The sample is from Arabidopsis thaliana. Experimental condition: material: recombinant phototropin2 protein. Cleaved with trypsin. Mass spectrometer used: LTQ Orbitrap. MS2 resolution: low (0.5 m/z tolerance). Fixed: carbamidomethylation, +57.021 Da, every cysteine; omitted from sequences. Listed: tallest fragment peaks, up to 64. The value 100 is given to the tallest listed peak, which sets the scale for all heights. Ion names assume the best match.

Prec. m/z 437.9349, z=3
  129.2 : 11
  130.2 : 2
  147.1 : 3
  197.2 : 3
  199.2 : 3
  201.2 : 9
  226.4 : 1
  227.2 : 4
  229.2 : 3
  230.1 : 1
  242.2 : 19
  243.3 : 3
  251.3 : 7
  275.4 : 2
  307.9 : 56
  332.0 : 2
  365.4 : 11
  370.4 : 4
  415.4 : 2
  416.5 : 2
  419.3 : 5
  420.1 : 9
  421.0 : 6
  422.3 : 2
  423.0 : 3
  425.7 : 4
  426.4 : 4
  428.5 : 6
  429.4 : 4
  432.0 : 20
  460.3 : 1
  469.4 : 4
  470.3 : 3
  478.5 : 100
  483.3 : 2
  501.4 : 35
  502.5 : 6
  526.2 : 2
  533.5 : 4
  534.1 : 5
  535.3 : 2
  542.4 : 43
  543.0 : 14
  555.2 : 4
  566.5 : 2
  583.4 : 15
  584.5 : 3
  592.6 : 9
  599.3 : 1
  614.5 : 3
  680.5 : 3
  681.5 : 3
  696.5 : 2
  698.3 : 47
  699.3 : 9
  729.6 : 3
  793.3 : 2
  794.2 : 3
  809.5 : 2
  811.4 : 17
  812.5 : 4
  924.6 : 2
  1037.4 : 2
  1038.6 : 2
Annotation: 129.2 -> y1-H2O, 147.1 -> y1, 201.2 -> a2, 229.2 -> b2, 251.3 -> y4 2+, 307.9 -> y5 2+, 365.4 -> y6 2+, 432.0 -> p-H2O 3+, 478.5 -> y8 2+, 501.4 -> y4, 502.5 -> y4 13C, 542.4 -> y9 2+, 583.4 -> b5 or b10 2+, 614.5 -> y5, 698.3 -> b6, 699.3 -> b6 13C, 729.6 -> y6, 811.4 -> b7, 812.5 -> b7 13C, 924.6 -> b8
Candidate sequences:
  DLKPEN(+0.98)ILLKK: very strong, 99%
Molecular formula: C60H106N14O18
Theoretical neutral mass: 1310.7810 Da
Intensity explained: 71%
Bonds covered: 7 of 10
Observed mass: 1310.783 Da
Stretches of unproven order: D1-L2, P4-E5, L9-K10